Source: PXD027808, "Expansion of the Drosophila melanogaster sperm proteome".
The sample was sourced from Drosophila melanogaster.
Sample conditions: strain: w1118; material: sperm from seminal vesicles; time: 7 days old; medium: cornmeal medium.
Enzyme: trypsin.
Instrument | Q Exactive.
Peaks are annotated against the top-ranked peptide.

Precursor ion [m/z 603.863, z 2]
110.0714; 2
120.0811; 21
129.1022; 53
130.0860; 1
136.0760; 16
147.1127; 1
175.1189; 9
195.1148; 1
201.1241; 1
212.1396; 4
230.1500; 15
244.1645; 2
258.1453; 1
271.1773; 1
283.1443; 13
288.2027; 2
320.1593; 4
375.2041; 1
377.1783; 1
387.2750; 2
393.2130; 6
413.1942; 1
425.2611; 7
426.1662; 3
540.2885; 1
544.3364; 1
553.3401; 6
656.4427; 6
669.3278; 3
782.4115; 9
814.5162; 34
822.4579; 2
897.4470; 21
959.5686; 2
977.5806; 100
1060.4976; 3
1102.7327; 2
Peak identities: 977.5806 [y9]; 814.5162 [y8]; 136.0760 [immonium Y]; 230.1500 [b2]; 175.1189 [y1]; 656.4427 [y6]; 553.3401 [y10^2]; 393.2130 [b3]; 212.1396 [b2-18]; 387.2750 [y3]; 288.2027 [y2]; 959.5686 [y9-18]; 271.1773 [y2-17]; 375.2041 [b3-18]; 544.3364 [y10-18^2]
Ranked matches:
* TKYGTGLVVLR: very high
Calculated mass: 1205.7132 Da
Matched intensity: 57%
Backbone bonds with an ion: 7 of 10
Organism: Drosophila melanogaster
Apparently also in the isolation window: FYDLEDHLR [z=2] - 425.2611 [y3]; 426.1662 [b3]; 540.2885 [y4]; 669.3278 [y5]; 782.4115 [y6]; 897.4470 [y7]